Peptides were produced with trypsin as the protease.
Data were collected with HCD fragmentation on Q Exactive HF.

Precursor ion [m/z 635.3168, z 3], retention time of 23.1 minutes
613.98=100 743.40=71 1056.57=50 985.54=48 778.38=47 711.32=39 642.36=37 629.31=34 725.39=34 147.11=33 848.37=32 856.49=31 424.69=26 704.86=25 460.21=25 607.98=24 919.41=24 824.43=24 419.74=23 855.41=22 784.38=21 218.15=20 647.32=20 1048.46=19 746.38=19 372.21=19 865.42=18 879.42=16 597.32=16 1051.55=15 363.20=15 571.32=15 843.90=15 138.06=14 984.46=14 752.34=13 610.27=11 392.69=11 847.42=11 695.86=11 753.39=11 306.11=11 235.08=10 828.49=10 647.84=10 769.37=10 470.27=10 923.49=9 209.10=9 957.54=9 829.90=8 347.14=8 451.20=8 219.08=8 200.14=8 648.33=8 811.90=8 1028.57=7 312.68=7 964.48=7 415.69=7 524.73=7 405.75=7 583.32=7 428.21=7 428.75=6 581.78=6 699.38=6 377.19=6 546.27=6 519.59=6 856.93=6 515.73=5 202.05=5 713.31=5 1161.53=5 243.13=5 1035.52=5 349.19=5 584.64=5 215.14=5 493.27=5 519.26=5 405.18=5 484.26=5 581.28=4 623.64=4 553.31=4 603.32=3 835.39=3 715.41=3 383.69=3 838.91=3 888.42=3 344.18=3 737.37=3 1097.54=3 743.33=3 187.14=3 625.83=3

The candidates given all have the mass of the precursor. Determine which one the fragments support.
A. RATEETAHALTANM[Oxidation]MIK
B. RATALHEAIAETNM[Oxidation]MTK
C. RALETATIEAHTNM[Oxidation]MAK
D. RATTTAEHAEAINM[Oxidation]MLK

Answer: C

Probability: 98%
Peak labels:
  613.98 precursor-CH4SO+++
  743.40 b7
  1056.57 b10
  985.54 b9
  778.38 b14++
  711.32 y6
  642.36 b6
  629.31 precursor-H2O+++
  725.39 b7-H2O
  147.11 y1
  848.37 y7
  856.49 b8
  424.69 y7++
  704.86 b13++
  460.21 y8++
  919.41 y8
  419.74 b8-H2O++
  855.41 y8-CH4SO
  784.38 y7-CH4SO
  218.15 y2
  647.32 y6-CH4SO
  1048.46 y9
  372.21 b7++
  865.42 y16-H2O++
  879.42 b16++
  597.32 b11++
  363.20 b7-H2O++
  571.32 b5
  843.90 b15++
  984.46 y9-CH4SO
  610.27 y5
  392.69 y7-CH4SO++
  695.86 b13-H2O++
  828.49 a8
  647.84 b12++
  769.37 b14-H2O++
  470.27 b4
  209.10 int(AH)
  957.54 a9
  829.90 y15-H2O++
  451.20 y8-H2O++
  200.14 y2-H2O
  1028.57 a10
  312.68 b6-H2O++
  415.69 y7-H2O++
  524.73 y9++
  428.21 y8-CH4SO++
  428.75 b8++
  546.27 y5-CH4SO
  515.73 y9-H2O++
  1161.53 y10
  243.13 int(LE)
  349.19 y3
  215.14 int(TI)
  493.27 b9++
  484.26 b9-H2O++
  581.28 y10++
  553.31 b5-H2O
  835.39 b15-NH3++
  715.41 a7
  344.18 int(LET)
  1097.54 y10-CH4SO
  187.14 int(TI-CO)
Another precursor seems to contribute: AM[Oxidation]QVAYTATAAR (2+), giving b2 219.08, b3 347.14, y7 753.39, y8 824.43, y9 923.49, y10 1051.55